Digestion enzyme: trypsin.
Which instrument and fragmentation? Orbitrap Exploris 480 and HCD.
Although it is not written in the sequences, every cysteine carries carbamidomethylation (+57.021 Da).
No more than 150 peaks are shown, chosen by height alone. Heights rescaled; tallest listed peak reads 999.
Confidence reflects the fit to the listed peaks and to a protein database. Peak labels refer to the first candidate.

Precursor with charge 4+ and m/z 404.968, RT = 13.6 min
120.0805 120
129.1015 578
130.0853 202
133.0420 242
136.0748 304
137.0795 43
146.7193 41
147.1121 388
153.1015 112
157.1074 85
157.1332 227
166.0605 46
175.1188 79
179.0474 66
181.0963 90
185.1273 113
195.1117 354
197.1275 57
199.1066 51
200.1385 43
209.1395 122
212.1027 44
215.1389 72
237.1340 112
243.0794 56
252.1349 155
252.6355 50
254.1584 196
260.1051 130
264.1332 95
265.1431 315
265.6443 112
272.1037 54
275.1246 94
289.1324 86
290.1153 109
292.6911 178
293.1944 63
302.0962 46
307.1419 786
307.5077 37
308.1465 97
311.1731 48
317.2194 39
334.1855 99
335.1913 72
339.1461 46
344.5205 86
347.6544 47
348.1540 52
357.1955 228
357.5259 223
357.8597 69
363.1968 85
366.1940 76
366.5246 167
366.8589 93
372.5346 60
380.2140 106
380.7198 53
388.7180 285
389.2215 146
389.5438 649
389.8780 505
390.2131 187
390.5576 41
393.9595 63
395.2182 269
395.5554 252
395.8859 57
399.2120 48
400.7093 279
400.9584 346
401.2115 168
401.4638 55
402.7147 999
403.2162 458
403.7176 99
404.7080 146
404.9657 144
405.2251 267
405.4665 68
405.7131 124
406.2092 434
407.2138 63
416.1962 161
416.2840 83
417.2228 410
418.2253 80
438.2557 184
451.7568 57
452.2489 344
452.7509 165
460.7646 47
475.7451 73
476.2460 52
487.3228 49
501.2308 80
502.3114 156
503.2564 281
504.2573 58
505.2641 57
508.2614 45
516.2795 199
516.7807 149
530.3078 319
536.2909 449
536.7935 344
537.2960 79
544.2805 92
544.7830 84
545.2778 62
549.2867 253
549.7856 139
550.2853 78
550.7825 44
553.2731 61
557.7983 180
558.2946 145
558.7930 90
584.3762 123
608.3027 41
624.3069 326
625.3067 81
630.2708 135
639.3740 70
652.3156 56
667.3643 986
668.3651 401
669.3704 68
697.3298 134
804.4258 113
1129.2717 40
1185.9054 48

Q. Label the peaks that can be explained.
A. 129.1015 y1-H2O, 130.0853 y1-NH3, 133.0420 Imm-C(cam), 136.0748 Imm-Y, 137.0795 Imm-Y isotope, 147.1121 y1, 153.1015 T(-h2o)P-CO internal, 181.0963 T(-h2o)P internal, 197.1275 PV internal, 212.1027 QT(-h2o) internal, 237.1340 b2-NH3, 252.1349 y4^2, 252.6355 y4^2 isotope, 254.1584 b2, 260.1051 VC internal, 275.1246 HH internal, 289.1324 y2-H2O, 290.1153 y2-NH3, 307.1419 y2, 308.1465 y2 isotope, 334.1855 b5^2, 344.5205 b8^3, 399.2120 b3-H2O, 400.7093 precursor-NH3^4, 400.9584 precursor-NH3^4 isotope, 401.2115 precursor-NH3^4 2nd isotope, 401.4638 precursor-NH3^4 3rd isotope, 402.7147 b6^2, 403.2162 b6^2 isotope, 403.7176 b6^2 2nd isotope, 404.9657 precursor^4, 417.2228 b3, 418.2253 b3 isotope, 452.2489 b7^2, 452.7509 b7^2 isotope, 475.7451 y8^2, 476.2460 y8^2 isotope, 502.3114 a4, 516.2795 b8^2, 516.7807 b8^2 isotope, 530.3078 b4, 549.2867 b9-NH3^2, 549.7856 b9-NH3^2 isotope, 550.2853 b9-NH3^2 2nd isotope, 550.7825 b9-NH3^2 3rd isotope, 557.7983 b9^2, 558.2946 b9^2 isotope, 558.7930 b9^2 2nd isotope, 639.3740 a5, 667.3643 b5, 668.3651 b5 isotope, 669.3704 b5 2nd isotope, 697.3298 y6-NH3, 804.4258 b6

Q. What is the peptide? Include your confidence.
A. RPYIHHVQT(-h2o)PVCK, high

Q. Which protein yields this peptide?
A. Vitellogenin-6 (vit-6, P18948), residues 221 to 233.